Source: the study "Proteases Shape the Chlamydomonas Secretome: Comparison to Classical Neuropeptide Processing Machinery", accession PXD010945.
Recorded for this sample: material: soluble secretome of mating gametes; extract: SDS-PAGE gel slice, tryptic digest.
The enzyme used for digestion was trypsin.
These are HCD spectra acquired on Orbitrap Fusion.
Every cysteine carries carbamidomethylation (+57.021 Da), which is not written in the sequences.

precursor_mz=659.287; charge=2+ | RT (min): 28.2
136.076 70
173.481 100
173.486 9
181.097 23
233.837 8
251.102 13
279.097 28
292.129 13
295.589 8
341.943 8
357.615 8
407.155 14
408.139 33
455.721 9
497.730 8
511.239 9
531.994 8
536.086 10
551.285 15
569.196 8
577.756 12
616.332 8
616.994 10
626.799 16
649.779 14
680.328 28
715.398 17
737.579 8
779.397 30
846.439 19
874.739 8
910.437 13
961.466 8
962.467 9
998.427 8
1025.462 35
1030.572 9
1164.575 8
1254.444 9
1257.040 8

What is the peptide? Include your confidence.
  YDEMVEEM[Oxidation]KK 0.99

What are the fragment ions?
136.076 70 imm. Y
173.481 100 unassigned
173.486 9 unassigned
181.097 23 unassigned
233.837 8 unassigned
251.102 13 a2
279.097 28 b2
292.129 13 unassigned
295.589 8 unassigned
341.943 8 unassigned
357.615 8 unassigned
407.155 14 unassigned
408.139 33 b3
455.721 9 y7++
497.730 8 unassigned
511.239 9 y8-H2O++
531.994 8 unassigned
536.086 10 unassigned
551.285 15 y4
569.196 8 unassigned
577.756 12 y9++
616.332 8 y5-CH4SO
616.994 10 unassigned
626.799 16 unassigned
649.779 14 unassigned
680.328 28 y5
715.398 17 y6-CH4SO
737.579 8 unassigned
779.397 30 y6
846.439 19 y7-CH4SO
874.739 8 unassigned
910.437 13 y7
961.466 8 unassigned
962.467 9 unassigned
998.427 8 unassigned
1025.462 35 unassigned
1030.572 9 unassigned
1164.575 8 unassigned
1254.444 9 unassigned
1257.040 8 unassigned

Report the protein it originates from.
14-3-3-like protein (P52908), residues 21 to 30.